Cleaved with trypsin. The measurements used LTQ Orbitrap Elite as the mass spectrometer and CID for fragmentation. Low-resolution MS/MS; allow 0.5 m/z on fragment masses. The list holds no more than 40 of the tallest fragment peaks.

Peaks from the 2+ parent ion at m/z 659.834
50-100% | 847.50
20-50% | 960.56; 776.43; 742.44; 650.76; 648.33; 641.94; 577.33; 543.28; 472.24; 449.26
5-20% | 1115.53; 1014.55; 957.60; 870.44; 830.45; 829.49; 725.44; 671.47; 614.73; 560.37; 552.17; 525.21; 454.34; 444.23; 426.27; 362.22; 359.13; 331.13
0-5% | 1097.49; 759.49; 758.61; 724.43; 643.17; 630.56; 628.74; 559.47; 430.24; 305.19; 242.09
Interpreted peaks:
- 242.09: b3-H2O
- 305.19: y3
- 331.13: a4
- 359.13: b4
- 362.22: y4
- 444.23: a5
- 449.26: y5
- 454.34: b5-H2O
- 472.24: b5
- 525.21: b6-H2O
- 543.28: b6
- 560.37: y6-NH3
- 577.33: y6
- 648.33: y7
- 650.76: prec-H2O²⁺
- 671.47: b7
- 724.43: b8-H2O
- 725.44: b8-NH3
- 742.44: b8
- 759.49: y8-NH3
- 776.43: y8
- 829.49: y9-H2O
- 847.50: y9
- 870.44: b9
- 957.60: b10
- 960.56: y10
- 1014.55: b11
- 1097.49: b12-H2O
- 1115.53: b12
Rank 1: GSDVIAQAQSGTGK
Confidence: firm, 99%
Runners-up: none
Chemical formula: C53H91N17O22
Theoretical neutral mass: 1317.6525 Da
Intensity explained: 86%
Precursor neutral mass: 1317.653 Da
Stretches of unproven order: G1-V4, G13-K14